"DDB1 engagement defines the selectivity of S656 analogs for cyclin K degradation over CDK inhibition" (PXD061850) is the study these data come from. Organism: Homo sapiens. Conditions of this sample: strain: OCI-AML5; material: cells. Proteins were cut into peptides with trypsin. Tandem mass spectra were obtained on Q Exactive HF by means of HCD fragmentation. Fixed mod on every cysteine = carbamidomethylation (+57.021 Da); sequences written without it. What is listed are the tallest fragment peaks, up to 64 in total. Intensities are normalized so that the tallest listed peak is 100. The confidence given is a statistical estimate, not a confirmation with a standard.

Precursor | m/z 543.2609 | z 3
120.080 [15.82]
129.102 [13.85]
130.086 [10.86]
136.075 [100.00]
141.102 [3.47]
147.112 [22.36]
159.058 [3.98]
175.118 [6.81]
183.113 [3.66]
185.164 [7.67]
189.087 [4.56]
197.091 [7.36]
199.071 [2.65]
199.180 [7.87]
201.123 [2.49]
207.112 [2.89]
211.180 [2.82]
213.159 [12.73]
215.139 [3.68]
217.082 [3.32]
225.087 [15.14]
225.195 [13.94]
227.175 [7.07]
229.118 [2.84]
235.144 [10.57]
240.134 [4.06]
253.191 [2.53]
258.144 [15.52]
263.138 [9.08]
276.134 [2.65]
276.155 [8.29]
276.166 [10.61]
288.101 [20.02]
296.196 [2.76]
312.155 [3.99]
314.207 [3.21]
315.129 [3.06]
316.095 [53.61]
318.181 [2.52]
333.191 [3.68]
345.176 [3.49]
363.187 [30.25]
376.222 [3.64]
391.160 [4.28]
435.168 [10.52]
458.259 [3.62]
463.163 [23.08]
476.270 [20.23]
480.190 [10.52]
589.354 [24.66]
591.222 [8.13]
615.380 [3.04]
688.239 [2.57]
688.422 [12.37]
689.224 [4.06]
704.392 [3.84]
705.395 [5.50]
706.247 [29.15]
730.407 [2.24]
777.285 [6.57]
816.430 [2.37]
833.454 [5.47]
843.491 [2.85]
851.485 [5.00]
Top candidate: [Delta:H(2)C(2)]-CEFQDAYVLLSEK - 0.90
Mods: an acetaldehyde adduct on the N-terminus; Precursor mass error: +0.6 ppm; Intensity explained: 82%; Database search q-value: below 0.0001; Protein: 60 kDa heat shock protein, mitochondrial (HSPD1, P10809); Organism: Homo sapiens
Explained peaks: 136.075 immonium Y, 316.095 b2+, 363.187 y3+, 706.247 b5+, 589.354 y5+, 463.163 b3+, 147.112 y1+, 476.270 y4+, 288.101 a2+, 120.080 immonium F, 258.144 y2-H2O+, 129.102 y1-H2O+, 213.159 int. VL, 688.422 y6+, 130.086 y1-NH3+, 235.144 int. YV-CO, 435.168 a3+, 263.138 int. YV, 276.155 y2+, 591.222 b4+, 199.180 int. LL-CO, 185.164 int. VL-CO, 227.175 int. LL, 777.285 b6+, 851.485 y7+, 189.087 int. SE-CO, 391.160 int. FQD, 689.224 b5-NH3+, 159.058 a1+, 183.113 int. LS-H2O, 376.222 int. YVL, 458.259 y4-H2O+, 345.176 y3-H2O+, 217.082 int. SE, 314.207 int. LLS, 315.129 int. QDA, 296.196 int. LLS-H2O, 276.134 int. FQ, 199.071 int. SE-H2O, 688.239 b5-H2O+, 201.123 int. LS